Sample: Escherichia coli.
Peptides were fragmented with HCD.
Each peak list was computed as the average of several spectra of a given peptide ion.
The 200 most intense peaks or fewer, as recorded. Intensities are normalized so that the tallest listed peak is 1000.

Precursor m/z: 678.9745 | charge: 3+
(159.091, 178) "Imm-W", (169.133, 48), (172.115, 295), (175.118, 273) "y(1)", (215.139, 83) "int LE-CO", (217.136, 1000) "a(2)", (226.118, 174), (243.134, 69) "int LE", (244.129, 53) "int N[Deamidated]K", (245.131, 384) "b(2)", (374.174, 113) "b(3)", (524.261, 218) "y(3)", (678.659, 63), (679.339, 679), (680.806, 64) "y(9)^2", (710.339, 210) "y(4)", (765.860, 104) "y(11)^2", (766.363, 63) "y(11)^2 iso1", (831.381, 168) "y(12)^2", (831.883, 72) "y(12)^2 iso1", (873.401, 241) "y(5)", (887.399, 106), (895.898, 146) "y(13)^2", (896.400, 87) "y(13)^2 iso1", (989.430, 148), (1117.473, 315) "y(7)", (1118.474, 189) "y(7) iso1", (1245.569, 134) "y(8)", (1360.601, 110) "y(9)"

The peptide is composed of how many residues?
15 residues.

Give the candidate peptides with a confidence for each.
MLEMGLN[Deamidated]KEDYWWYR
P(correct): 0.99

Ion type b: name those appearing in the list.
b2 and b3.

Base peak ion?
m/z 217.136 corresponds to a(2), i.e. the first 2 residues (ML), charge 1+, minus CO.

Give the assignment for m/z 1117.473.
The signal at m/z 1117.473 is annotated y(7): the last 7 residues (EDYWWYR), charge 1+.

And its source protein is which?
Asparagine--tRNA ligase (asnS, P0A8M0), residues 407 to 421.